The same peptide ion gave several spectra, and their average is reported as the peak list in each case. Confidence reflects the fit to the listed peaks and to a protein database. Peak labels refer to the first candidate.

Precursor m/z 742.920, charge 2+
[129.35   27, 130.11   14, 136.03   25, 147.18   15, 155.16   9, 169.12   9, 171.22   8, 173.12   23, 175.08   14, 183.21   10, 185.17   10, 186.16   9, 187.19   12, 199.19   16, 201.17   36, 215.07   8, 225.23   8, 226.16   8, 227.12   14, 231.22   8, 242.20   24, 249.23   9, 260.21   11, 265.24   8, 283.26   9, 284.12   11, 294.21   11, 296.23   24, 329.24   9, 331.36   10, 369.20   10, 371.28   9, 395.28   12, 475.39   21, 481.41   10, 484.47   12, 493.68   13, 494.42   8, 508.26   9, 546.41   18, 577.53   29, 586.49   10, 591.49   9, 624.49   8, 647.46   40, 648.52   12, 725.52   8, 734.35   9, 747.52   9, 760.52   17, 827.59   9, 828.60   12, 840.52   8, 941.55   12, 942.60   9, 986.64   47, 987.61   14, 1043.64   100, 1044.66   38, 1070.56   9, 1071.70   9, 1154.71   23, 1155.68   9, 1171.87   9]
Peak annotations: 147.18 -> y1 | 173.12 -> a2 | 183.21 -> b2-H2O | 201.17 -> b2 | 260.21 -> y2 | 296.23 -> b3-H2O | 371.28 -> y3-NH3 | 475.39 -> y4 | 481.41 -> b5-H2O | 546.41 -> y5 | 586.49 -> y11++ | 647.46 -> y6 | 648.52 -> y6 iso1 | 725.52 -> b7 | 760.52 -> y7 | 986.64 -> y9 | 987.61 -> y9 iso1 | 1043.64 -> y10 | 1044.66 -> y10 iso1 | 1154.71 -> y11-NH3 | 1155.68 -> y11-NH3 iso1
Shortlist:
#1 LSLQGPEITASQLK (99%)
Modifications: none | Chemical formula: C65H113N17O22 | Explained intensity: 50% | Cleavages seen: 10 of 13

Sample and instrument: The sample was taken from Zea mays. Note that fragmentation was by HCD. Expect fragment mass errors of up to 0.5 m/z.